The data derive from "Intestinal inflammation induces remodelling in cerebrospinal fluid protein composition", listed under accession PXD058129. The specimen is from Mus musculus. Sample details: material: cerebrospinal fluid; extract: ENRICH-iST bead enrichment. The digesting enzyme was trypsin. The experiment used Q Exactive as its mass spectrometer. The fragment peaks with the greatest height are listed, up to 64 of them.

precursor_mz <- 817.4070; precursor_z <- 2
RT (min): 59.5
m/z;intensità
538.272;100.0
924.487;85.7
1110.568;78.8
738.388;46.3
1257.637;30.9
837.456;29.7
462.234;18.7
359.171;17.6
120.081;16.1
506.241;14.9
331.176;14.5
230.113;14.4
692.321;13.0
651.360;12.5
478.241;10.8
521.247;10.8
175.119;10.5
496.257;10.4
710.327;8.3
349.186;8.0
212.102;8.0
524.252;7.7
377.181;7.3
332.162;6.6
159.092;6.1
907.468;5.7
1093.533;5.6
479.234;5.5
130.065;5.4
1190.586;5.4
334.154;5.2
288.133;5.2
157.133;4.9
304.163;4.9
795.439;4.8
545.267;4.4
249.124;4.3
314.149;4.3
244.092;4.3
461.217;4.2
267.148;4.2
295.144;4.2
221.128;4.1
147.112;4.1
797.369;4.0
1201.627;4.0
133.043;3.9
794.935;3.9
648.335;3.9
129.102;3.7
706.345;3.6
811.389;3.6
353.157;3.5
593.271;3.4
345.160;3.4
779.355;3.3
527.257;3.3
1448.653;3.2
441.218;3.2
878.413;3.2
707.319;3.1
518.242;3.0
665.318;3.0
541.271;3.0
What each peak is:
| m/z | ion |
|---|---|
| 120.081 | Imm-F |
| 159.092 | Imm-W |
| 175.119 | y(1) |
| 212.102 | b(3)-H2O |
| 221.128 | int(TF-CO) |
| 230.113 | b(3) |
| 249.124 | int(TF) |
| 267.148 | int(FF-CO) |
| 295.144 | int(FF) |
| 304.163 | y(2) |
| 334.154 | int(FW) |
| 349.186 | a(4) |
| 359.171 | b(4)-H2O |
| 377.181 | b(4) |
| 441.218 | y(3) |
| 496.257 | a(5) |
| 506.241 | b(5)-H2O |
| 521.247 | y(4)-NH3 |
| 524.252 | b(5) |
| 538.272 | y(4) |
| 651.360 | y(5) |
| 692.321 | b(6)-H2O |
| 710.327 | b(6) |
| 738.388 | y(6) |
| 779.355 | b(7)-H2O |
| 797.369 | b(7) |
| 837.456 | y(7) |
| 878.413 | b(8)-H2O |
| 907.468 | y(8)-NH3 |
| 924.487 | y(8) |
| 1093.533 | y(9)-NH3 |
| 1110.568 | y(9) |
| 1257.637 | y(10) |
Rank 1: AGTFFWSVSIPHER
Match confidence: 0.99
Modified residues: none; Formula: C77H108N20O20; Calculated mass: 1632.8049 Da; Matched intensity: 79%; Bond coverage: 11 of 13; Source protein: Autotaxin (Enpp2, Q9R1E6); Residues the ladder does not order: A1-T3